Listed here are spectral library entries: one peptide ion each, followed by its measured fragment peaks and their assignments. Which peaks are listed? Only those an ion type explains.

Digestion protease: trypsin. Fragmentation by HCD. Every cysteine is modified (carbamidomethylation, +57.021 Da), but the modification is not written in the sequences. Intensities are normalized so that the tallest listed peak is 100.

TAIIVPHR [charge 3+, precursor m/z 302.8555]
110.0717/11 [imm H]
112.0872/2 [imm R-NH3]
145.0973/63 [a2]
155.0817/3 [b2-H2O]
157.1088/2 [y1-H2O]
157.1338/28 [internal-AI-CO]
158.0925/7 [y1-NH3]
173.0923/22 [b2]
175.1191/61 [y1]
185.1287/16 [internal-AI]
185.1650/17 [internal-IV-CO]
197.1285/3 [internal-VP]
199.1807/44 [internal-II-CO]
205.1190/11 [y3++]
207.1243/2 [internal-PH-CO]
213.1599/5 [internal-IV]
227.1755/21 [internal-II]
235.1192/15 [internal-PH]
286.1756/9 [b3]
295.1513/8 [y2-NH3]
298.2131/4 [internal-AII]
312.1779/15 [y2]
391.2192/3 [y3-H2O]
392.2037/16 [y3-NH3]
409.2307/100 [y3]
491.2719/3 [y4-NH3]
508.2991/58 [y4]
621.3835/41 [y5]
Confidence: almost certain

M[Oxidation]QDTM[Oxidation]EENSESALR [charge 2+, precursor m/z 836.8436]
175.1193/61 [y1]
259.0751/19 [b2-NH3]
276.1016/100 [b2]
288.2026/22 [y2]
359.2401/24 [y3]
391.1280/33 [b3]
446.2729/39 [y4]
776.3897/91 [y7]
905.4325/100 [y8]
1034.4751/94 [y9]
1117.5112/25 [y10-CH4SO]
1181.5116/30 [y10]
1218.5562/38 [y11-CH4SO]
1333.5903/32 [y12-CH4SO]
1397.5857/22 [y12]
Confidence: almost certain

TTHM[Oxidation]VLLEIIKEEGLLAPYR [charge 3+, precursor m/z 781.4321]
110.0718/43 [imm H]
136.0757/9 [imm Y]
175.1078/7 [a2]
175.1192/14 [y1]
203.1026/10 [b2]
242.1861/11 [internal-IK]
243.1338/8 [internal-LE]
322.1525/13 [b3-H2O]
340.1615/23 [b3]
384.1696/10 [internal-HM[Oxidation]V]
418.2091/10 [y3-NH3]
423.1992/9 [b4-CH4SO]
435.2353/38 [y3]
487.1972/28 [b4]
506.2731/45 [y4]
586.2664/10 [b5]
619.3590/42 [y5]
644.8677/10 [y11++]
699.3498/14 [b6]
732.4418/9 [y6]
789.4627/62 [y7]
812.4355/12 [b7]
918.5078/58 [y8]
941.4814/41 [b8]
1047.5491/100 [y9]
1054.5586/25 [b9]
1175.6407/42 [y10]
1288.7268/24 [y11]
Confidence: almost certain

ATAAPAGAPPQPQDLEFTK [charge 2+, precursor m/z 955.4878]
129.1023/4 [y1-H2O]
141.1023/5 [internal-AP-CO]
147.1129/4 [y1]
155.0817/13 [b2-H2O]
169.0972/9 [internal-AP]
173.0923/5 [b2]
226.1189/73 [b3-H2O]
240.1342/4 [internal-AAP]
244.1294/16 [b3]
248.1605/5 [y2]
287.1715/8 [a4]
297.1559/33 [b4-H2O]
315.1665/15 [b4]
323.1718/14 [internal-PPQ]
341.1454/3 [internal-PQD]
341.1817/5 [internal-TAAP]
354.1772/3 [internal-QPQ]
394.2096/9 [b5-H2O]
395.2291/5 [y3]
412.2184/2 [b5]
451.2313/10 [internal-PQPQ]
512.2828/3 [a7]
522.2680/15 [b7-H2O]
524.2720/4 [y4]
540.2775/12 [b7]
548.2835/3 [internal-PPQPQ]
583.3209/4 [a8]
593.3038/13 [b8-H2O]
611.3166/11 [b8]
637.3544/4 [y5]
650.3331/28 [y11++]
663.3100/15 [internal-PPQPQD]
752.3860/2 [y6]
977.4942/33 [y8]
1088.5292/8 [y9-NH3]
1105.5505/3 [y9]
1202.6036/14 [y10]
1281.6414/5 [y11-H2O]
1299.6587/100 [y11]
1370.6912/5 [y12]
1427.7233/7 [y13]
1595.8098/14 [y15]
Confidence: almost certain

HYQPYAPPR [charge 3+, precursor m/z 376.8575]
110.0719/41 [imm H]
112.0873/3 [imm R-NH3]
136.0760/59 [imm Y]
141.1024/11 [internal-AP-CO]
157.1087/4 [y1-H2O]
158.0927/8 [y1-NH3]
169.0975/7 [internal-AP]
175.1193/74 [y1]
185.1162/4 [y3++]
195.1129/2 [internal-PP]
226.1188/4 [internal-QP]
254.1612/6 [y2-H2O]
255.1458/14 [y2-NH3]
272.1721/86 [y2]
273.1349/7 [a2]
301.1300/32 [b2]
351.2141/8 [y3-H2O]
352.1970/13 [y3-NH3]
369.2250/74 [y3]
411.1780/100 [b3-H2O]
412.1579/5 [b3-NH3]
423.2346/5 [y4-NH3]
429.1888/77 [b3]
440.2622/80 [y4]
526.2421/6 [b4]
603.3261/10 [y5]
689.3044/4 [b5]
Confidence: almost certain